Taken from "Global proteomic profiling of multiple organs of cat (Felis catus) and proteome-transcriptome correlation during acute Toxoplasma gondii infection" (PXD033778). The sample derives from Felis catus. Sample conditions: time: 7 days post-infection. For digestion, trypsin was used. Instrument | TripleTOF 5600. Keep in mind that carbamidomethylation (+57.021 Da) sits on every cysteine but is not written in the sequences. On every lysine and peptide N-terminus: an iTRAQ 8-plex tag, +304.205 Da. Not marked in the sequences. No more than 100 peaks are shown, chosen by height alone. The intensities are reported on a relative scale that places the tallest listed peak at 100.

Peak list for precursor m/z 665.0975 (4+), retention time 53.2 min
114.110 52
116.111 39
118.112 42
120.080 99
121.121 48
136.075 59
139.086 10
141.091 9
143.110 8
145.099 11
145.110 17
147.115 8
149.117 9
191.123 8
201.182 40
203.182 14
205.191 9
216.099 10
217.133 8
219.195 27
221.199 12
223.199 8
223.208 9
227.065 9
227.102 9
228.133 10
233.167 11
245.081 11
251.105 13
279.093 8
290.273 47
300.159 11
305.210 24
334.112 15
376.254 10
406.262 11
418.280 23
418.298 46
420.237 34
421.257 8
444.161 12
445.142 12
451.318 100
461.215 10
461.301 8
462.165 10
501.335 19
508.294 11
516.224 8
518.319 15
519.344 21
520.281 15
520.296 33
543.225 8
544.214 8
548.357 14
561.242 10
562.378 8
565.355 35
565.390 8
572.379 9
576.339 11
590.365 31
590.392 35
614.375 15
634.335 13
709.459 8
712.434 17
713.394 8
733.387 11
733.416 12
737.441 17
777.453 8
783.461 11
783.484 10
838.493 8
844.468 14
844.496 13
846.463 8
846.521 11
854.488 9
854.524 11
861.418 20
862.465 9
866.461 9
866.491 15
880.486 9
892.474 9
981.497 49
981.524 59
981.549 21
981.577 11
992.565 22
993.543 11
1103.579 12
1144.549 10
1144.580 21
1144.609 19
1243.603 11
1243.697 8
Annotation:
- 451.318: y1
- 565.355: y2
- 712.434: y3
- 783.461: y4
- 854.488: y5
- 418.298: b1
- 519.344: b2
- 590.392: b3
- 737.441: b4
- 866.491: b5
- 981.524: b6
- 1144.580: b7
- 501.335: b2-H2O
- 572.379: b3-H2O
- 562.378: a3
- 709.459: a4
- 838.493: a5
- 462.165: internal QSMD
- 136.075: imm(Y)
- 305.210: cleaved tag
- 114.110: reporter
- 116.111: reporter
- 118.112: reporter
- 121.121: reporter
Ranking:
  ITAFEDYVQSMDVAAFNK (prob. 99%)
Molecular formula: C106[13C]14H185N27[15N]2O36S
Mass error: -2.2 ppm
Intensity explained: 39%
Bonds covered: 12 of 17
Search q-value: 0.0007